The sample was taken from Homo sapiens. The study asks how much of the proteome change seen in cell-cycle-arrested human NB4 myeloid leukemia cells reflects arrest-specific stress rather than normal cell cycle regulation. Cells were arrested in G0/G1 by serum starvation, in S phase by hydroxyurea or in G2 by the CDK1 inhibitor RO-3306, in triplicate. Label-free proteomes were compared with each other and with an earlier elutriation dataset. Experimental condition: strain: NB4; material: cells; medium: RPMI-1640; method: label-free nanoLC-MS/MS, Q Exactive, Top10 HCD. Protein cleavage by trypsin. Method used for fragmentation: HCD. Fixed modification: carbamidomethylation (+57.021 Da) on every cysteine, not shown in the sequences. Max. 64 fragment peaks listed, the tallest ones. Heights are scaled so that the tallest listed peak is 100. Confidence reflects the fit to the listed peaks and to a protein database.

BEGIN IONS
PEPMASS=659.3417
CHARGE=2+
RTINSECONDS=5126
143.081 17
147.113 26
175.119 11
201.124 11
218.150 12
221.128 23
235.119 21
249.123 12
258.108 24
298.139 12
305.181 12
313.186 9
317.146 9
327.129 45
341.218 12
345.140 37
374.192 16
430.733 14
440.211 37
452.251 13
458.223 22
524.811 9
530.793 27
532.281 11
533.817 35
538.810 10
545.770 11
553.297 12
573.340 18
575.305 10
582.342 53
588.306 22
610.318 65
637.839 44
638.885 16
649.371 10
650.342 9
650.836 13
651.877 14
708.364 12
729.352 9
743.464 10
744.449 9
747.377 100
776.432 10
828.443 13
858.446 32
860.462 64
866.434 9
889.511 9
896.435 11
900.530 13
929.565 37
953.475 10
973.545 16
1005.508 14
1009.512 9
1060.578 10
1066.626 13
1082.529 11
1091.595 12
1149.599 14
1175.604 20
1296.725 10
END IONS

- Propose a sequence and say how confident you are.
  (carb)-VDSLLHGTFSAK
Estimated probability: 99%

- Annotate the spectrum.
  147.11  y1
218.15  y2
305.18  y3
452.25  y4
553.30  y5
610.32  y6
747.38  y7
374.19  y7(2+)
860.46  y8
430.73  y8(2+)
973.55  y9
1060.58  y10
530.79  y10(2+)
1175.60  y11
588.31  y11(2+)
143.08  b1
258.11  b2
345.14  b3
458.22  b4
708.36  b6
866.43  b8
201.12  y2-17
327.13  b3-18
440.21  b4-18
1082.53  b10-18
317.15  a3
650.34  p-18(2+)
650.84  p-17(2+)
221.13  TF-28 internal
249.12  TF internal